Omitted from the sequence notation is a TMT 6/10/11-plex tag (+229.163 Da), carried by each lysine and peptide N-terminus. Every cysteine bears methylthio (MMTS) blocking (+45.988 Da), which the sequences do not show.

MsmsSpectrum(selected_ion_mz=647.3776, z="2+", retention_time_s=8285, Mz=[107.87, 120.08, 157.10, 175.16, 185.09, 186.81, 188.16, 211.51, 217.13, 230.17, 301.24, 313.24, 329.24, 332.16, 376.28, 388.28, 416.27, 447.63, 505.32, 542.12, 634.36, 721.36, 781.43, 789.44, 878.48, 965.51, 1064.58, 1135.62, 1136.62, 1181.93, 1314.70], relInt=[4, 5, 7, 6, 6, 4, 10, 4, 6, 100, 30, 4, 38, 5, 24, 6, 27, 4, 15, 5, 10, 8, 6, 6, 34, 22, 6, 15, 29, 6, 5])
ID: VSPFEEK - 99%
Modifications: only the fixed ones | Calculated mass: 1292.7382 Da | Mass error: +1.9 ppm | Share of listed intensity explained: 74% | Cleavages seen: 6 of 6 | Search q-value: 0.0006 | Source protein: Malate dehydrogenase (MDH2, U3KMH9) | Position in protein: 308-314 | Protein's organism: Oryctolagus cuniculus | Measured neutral mass: 1292.741 Da
Ions assigned:
120.08	immonium F
157.10	internal-SP-CO
185.09	internal-SP
230.17	whole tag
301.24	a1
329.24	b1
376.28	y1
388.28	a2
416.27	b2
505.32	y2
634.36	y3
781.43	y4
789.44	b5
878.48	y5
965.51	y6

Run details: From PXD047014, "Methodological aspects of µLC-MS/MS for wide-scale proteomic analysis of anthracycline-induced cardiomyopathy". The sample material stems from Oryctolagus cuniculus. LV myocardium lysed in SDC/urea, TCEP/MMTS, acetone precipitation, Lys-C/trypsin digestion, TMT 10-plex labelling and pooling, high-pH reversed-phase fractionation, microflow (HALO C18, 1 mm) or nanoflow LC on Q Exactive Plus, positive mode MS2. Recorded for this sample: strain: New Zealand White; material: left ventricular myocardium; tmt channels: daunorubicin-treated and saline control, 3 animals each. The digest was prepared with trypsin. MS/MS fragmentation: HCD.